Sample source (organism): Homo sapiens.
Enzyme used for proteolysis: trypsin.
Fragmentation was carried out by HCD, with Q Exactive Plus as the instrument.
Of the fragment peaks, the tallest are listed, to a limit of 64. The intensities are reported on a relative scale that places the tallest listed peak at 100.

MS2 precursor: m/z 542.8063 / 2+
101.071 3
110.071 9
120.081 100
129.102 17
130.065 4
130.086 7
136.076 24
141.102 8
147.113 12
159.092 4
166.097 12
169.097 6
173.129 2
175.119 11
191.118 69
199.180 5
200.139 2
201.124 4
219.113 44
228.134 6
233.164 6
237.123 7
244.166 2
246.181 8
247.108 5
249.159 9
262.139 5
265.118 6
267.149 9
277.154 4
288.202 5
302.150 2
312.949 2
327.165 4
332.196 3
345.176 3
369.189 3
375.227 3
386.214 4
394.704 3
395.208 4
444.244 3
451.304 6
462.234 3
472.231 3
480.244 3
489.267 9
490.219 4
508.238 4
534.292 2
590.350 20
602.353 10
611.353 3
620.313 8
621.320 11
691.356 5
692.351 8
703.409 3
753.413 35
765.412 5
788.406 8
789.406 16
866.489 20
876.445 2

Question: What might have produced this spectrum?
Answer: AFIYGSSLVK, 0.99

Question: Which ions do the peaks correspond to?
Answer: 120.081 imm F, 191.118 a(2), 219.113 b(2), 753.413 y(7), 136.076 imm Y, 590.350 y(6), 129.102 y(1)-H2O, 147.113 y(1), 249.159 internal IY-CO, 246.181 y(2), 130.086 y(1)-NH3, 201.124 internal SL, 277.154 internal IY, 332.196 b(3), 345.176 internal GSSL, 173.129 internal SL-CO, 534.292 p-NH3++
Likely co-fragmented peptide: FFPASFPNR [z=2] - 175.119 y(1), 386.214 y(3), 620.313 y(5), 691.356 y(6), 788.406 y(7)